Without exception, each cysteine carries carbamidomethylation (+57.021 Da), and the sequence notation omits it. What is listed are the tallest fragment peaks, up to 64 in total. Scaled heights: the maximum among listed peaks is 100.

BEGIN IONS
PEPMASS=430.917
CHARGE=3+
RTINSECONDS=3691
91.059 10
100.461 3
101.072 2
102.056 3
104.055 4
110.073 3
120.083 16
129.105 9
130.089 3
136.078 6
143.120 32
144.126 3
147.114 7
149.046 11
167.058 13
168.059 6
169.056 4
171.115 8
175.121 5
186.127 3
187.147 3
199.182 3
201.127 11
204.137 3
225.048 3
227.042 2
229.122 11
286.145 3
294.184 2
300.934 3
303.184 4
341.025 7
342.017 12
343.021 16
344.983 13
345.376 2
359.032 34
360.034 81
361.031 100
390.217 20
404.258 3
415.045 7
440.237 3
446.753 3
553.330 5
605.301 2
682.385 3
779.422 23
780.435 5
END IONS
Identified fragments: 101.072 = imm(Q), 102.056 = imm(E), 110.073 = imm(H), 143.120 = a2, 171.115 = b2, 175.121 = y1, 286.145 = b3, 303.184 = y2, 390.217 = y6 2+, 440.237 = y3, 446.753 = y7 2+, 553.330 = y4, 682.385 = y5, 779.422 = y6
Candidates:
- GLDLLPELHQR (99%)
Mods: none
Theoretical neutral mass: 1289.7092 Da
Cleavages seen: 9 of 10
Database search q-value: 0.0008
Protein match: Glycoprotein endo-alpha-1,2-mannosidase (MANEA, Q5SRI9)
Position in protein: 41-51
Observed mass: 1289.729 Da
Cleavage: one end was not made by the enzyme

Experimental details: The sample material stems from Homo sapiens. Recorded for this sample: strain: HK-2; material: cells; treatment: sodium oxalate. Protease: trypsin. Fragmentation by HCD; spectra measured on Q Exactive.